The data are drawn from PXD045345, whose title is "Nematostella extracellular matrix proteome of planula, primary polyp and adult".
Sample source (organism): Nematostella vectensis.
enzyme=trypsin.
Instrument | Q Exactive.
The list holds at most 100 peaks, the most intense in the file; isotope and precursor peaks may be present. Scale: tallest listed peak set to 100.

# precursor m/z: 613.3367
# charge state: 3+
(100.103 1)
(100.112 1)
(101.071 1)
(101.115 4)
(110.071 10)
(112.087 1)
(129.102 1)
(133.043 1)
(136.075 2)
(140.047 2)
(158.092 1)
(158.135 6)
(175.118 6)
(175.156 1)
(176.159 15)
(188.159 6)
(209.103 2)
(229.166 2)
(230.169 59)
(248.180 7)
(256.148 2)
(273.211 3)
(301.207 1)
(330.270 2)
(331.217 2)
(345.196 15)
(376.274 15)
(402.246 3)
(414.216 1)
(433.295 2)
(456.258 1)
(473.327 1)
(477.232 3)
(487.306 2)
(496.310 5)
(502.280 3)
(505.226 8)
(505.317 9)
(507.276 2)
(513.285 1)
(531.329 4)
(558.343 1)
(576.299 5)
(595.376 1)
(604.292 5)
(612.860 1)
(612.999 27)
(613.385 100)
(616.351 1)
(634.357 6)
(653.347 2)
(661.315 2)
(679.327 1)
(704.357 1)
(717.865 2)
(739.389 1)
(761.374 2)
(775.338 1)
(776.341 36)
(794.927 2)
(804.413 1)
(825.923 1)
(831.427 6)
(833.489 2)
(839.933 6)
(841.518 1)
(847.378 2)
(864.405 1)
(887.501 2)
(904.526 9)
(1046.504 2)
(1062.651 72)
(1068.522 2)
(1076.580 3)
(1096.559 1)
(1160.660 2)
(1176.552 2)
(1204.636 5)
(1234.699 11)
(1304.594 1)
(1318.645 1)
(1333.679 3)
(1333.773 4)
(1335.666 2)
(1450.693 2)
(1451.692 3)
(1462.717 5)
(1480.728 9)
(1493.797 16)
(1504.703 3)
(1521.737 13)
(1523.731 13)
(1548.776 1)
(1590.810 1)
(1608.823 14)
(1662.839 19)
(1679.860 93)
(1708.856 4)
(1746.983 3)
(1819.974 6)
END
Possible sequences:
1. (tmt)-DC(cam)VGDAK(tmt)EEK(tmt) (0.99)
Modified residues: a TMT 6/10/11-plex tag on the N-terminus, carbamidomethylation on C2, a TMT 6/10/11-plex tag on K7 and a TMT 6/10/11-plex tag on K10
Chemical formula: C69[13C]12H135N16[15N]3O26S
Calculated monoisotopic mass: 1836.9860 Da
Matched intensity: 39%
Cleavages seen: 9 of 9
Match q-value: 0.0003
Order not shown by the fragments: none
Ion assignments: 376.274 is y1+; 505.317 is y2+; 634.357 is y3+; 496.310 is y4++; 1062.651 is y5+; 1234.699 is y7+; 1333.773 is y8+; 1493.797 is y9+; 345.196 is b1+; 505.226 is b2+; 604.292 is b3+; 661.315 is b4+; 776.341 is b5+; 847.378 is b6+; 1204.636 is b7+; 1333.679 is b8+; 1462.717 is b9+; 487.306 is y2-H2O+; 616.351 is y3-H2O+; 1160.660 is y6-NH3+; 477.232 is a2+; 576.299 is a3+; 558.343 is internal AK(tmt)E; 133.043 is immonium C(cam); 230.169 is cleaved tag